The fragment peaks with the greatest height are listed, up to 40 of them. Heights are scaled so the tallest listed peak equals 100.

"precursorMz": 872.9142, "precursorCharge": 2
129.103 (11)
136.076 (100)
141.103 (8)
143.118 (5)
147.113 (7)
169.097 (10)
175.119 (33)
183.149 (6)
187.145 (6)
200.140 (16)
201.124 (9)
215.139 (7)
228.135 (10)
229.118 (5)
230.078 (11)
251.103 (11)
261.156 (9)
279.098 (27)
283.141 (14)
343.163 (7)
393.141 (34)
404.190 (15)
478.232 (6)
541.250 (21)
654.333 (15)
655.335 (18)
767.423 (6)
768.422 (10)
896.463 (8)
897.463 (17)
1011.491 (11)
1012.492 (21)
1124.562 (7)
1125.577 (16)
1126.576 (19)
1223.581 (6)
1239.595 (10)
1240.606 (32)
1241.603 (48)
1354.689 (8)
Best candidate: YDNIDLDEILHNDR
How sure: 99%
PTMs: none
Formula: C74H113N21O28
Precursor mass error: +4.3 ppm
Matched intensity: 56%
Bonds covered: 11 of 13
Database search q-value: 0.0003
Precursor neutral mass: 1743.814 Da
Fragment ions:
imm Y	136.076
b3+	393.141
y1+	175.119
b2+	279.098
y4+	541.250
int. NI-CO	200.140
y5+	654.333
y3+	404.190
int. DN	230.078
y8+	1011.491
a2+	251.103
y10+	1239.595
int. NI	228.135
int. ID-CO	201.124
y7+	896.463
int. DNI	343.163
y9+	1124.562
y6+	767.423
int. ID	229.118

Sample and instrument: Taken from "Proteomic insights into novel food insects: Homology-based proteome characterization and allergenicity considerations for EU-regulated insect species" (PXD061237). Sample conditions: material: dried whole insect powder. Cleavage enzyme: trypsin. Mass spectrometer: Q Exactive HF.